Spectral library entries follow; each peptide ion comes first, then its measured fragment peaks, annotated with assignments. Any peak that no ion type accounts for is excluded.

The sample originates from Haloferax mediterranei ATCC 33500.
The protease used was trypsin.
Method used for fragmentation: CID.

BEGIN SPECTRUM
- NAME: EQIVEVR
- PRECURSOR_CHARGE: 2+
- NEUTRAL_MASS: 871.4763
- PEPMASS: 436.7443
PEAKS
- 72.082 <40> (imm. V)
- 86.096 <44> (imm. L/I)
- 102.054 <75> (a1)
- 175.119 <40> (y1)
- 230.110 <16> (a2)
- 240.099 <69> (b2-H2O)
- 241.083 <20> (b2-NH3)
- 258.109 <29> (b2)
- 274.187 <21> (y2)
- 308.192 <41> (y5 2+)
- 341.217 <10> (internal QIV)
- 353.179 <60> (b3-H2O)
- 363.214 <16> (y6-H2O 2+)
- 371.193 <13> (b3)
- 372.219 <8> (y6 2+)
- 403.230 <94> (y3)
- 428.228 <18> (precursor-NH3 2+)
- 452.246 <21> (b4-H2O)
- 453.242 <10> (b4-NH3)
- 502.296 <100> (y4)
- 582.288 <16> (b5-NH3)
- 615.373 <100> (y5)
END SPECTRUM
Confidence: near certain

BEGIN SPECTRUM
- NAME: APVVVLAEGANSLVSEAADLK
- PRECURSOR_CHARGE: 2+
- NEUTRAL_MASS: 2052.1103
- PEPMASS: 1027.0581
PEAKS
- 367.232 <100> (b4)
- 375.229 <11> (y3)
- 395.262 <23> (internal PVVV)
- 446.263 <24> (y4)
- 466.299 <66> (b5)
- 579.386 <90> (b6)
- 650.413 <31> (b7)
- 733.382 <23> (y7)
- 779.458 <43> (b8)
- 836.492 <28> (b9)
- 907.517 <20> (b10)
- 1146.588 <26> (y11)
- 1203.685 <11> (b13-H2O)
- 1274.664 <52> (y13)
- 1320.743 <18> (b14)
- 1403.700 <25> (y14)
- 1570.796 <13> (y16-NH3)
- 1587.808 <19> (y16)
- 1686.889 <15> (y17)
END SPECTRUM
Confidence: very likely

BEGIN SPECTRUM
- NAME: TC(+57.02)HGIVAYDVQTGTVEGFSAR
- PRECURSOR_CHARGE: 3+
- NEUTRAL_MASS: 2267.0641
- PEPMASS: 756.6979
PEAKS
- 72.080 <100> (imm. V)
- 84.045 <9> (imm. E-H2O)
- 101.070 <41> (imm. Q)
- 110.072 <24> (imm. H)
- 136.076 <22> (imm. Y)
- 175.119 <18> (y1)
- 212.103 <9> (internal QT-H2O)
- 230.111 <16> (internal QT)
- 333.184 <12> (y3)
- 453.728 <10> (y9-NH3 2+)
- 480.253 <16> (y4)
- 509.229 <30> (b9 2+)
- 537.280 <33> (y5)
- 558.759 <12> (b10 2+)
- 559.260 <14> (b10 2+ M+1)
- 567.778 <23> (y11-H2O 2+)
- 568.270 <8> (y11-NH3 2+)
- 569.248 <16> (b5)
- 576.779 <11> (y11 2+)
- 622.786 <8> (b11 2+)
- 666.321 <36> (y6)
- 673.313 <22> (b12 2+)
- 739.353 <15> (b7)
- 743.349 <10> (b14-H2O 2+)
- 750.696 <23> (precursor-H2O 3+)
- 765.385 <21> (y7)
- 866.432 <35> (y8)
- 902.418 <15> (b8)
- 923.456 <53> (y9)
- 1006.486 <10> (y10-H2O)
- 1017.453 <26> (b9)
- 1024.497 <33> (y10)
- 1116.516 <27> (b10)
- 1152.566 <10> (y11)
END SPECTRUM
Confidence: near certain

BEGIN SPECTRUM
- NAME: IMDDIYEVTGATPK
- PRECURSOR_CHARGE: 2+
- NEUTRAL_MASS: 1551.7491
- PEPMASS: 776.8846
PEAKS
- 72.079 <19> (imm. V)
- 86.096 <100> (imm. L/I)
- 101.108 <16> (imm. K)
- 104.053 <26> (imm. M)
- 147.113 <23> (y1)
- 217.136 <85> (a2)
- 226.155 <15> (y2-H2O)
- 244.164 <51> (y2)
- 245.129 <31> (b2)
- 345.217 <13> (y3)
- 360.159 <17> (b3)
- 362.099 <16> (internal MDD)
- 473.276 <15> (y5)
- 475.183 <83> (b4)
- 574.314 <15> (y6)
- 588.273 <44> (b5)
- 673.387 <18> (y7)
- 720.341 <11> (y13 2+)
- 751.338 <12> (b6)
- 802.433 <47> (y8)
- 965.489 <67> (y9)
- 1078.566 <14> (y10)
- 1193.601 <19> (y11)
- 1308.626 <37> (y12)
- 1309.600 <18> (b12)
END SPECTRUM
Confidence: near certain

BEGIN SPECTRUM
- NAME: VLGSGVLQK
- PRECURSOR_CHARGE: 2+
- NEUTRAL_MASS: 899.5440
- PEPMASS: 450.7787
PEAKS
- 72.080 <76> (imm. V)
- 84.081 <2> (imm. K-NH3)
- 86.096 <57> (imm. L/I)
- 147.113 <4> (y1)
- 185.163 <100> (a2)
- 213.159 <62> (b2)
- 244.127 <3> (internal SGV)
- 258.147 <3> (y2-NH3)
- 270.175 <9> (b3)
- 275.167 <4> (y2)
- 307.181 <2> (y6-H2O 2+)
- 357.210 <6> (b4)
- 388.252 <4> (y3)
- 414.229 <3> (b5)
- 441.763 <3> (precursor-H2O 2+)
- 487.322 <4> (y4)
- 544.351 <5> (y5)
- 631.366 <4> (y6)
- 670.379 <3> (y7-H2O)
- 671.370 <2> (y7-NH3)
- 688.400 <83> (y7)
- 801.473 <13> (y8)
END SPECTRUM
Confidence: near certain